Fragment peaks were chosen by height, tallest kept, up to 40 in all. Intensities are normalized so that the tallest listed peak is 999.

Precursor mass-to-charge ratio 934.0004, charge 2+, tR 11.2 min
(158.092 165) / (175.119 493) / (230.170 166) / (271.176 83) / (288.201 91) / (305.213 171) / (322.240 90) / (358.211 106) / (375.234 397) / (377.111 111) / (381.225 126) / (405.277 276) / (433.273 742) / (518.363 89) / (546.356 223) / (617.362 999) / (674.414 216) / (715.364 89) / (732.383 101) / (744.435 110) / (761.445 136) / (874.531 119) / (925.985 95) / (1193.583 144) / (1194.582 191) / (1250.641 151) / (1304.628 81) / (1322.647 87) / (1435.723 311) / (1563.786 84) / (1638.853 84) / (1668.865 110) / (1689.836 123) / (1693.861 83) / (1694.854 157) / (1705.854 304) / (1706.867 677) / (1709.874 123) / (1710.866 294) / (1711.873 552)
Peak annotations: 158.092: y1-NH3, 175.119: y1, 271.176: y2-NH3, 288.201: y2, 305.213: whole tag, 358.211: y3-NH3, 375.234: y3, 377.111: TC(+57.02)D internal, 405.277: a1, 433.273: b1, 518.363: a2, 546.356: b2, 617.362: y5, 674.414: b3, 715.364: y6-NH3, 732.383: y6, 761.445: b4, 874.531: b5, 1193.583: y10, 1194.582: y10 isotope, 1250.641: b8
Best match: (+304.21)-QLQSLTC(+57.02)DLESLR
Assignment confidence: high
Precursor error: +1.1 ppm | Explained intensity: 58% | Cleavages seen: 10 of 12 | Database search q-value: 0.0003 | Source protein: Glial fibrillary acidic protein (GFAP, P14136) | Residues: 288-300 | Neutral mass: 1865.986 Da

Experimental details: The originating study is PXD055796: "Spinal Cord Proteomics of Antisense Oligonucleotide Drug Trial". This one is from Homo sapiens. Sample details: run type: fraction series; material: spinal cord tissue; extract: high-pH reversed-phase peptide fraction; fraction: 62. Digestion of the proteins employed trypsin. Fragmentation was carried out by HCD, with Orbitrap Astral as the instrument.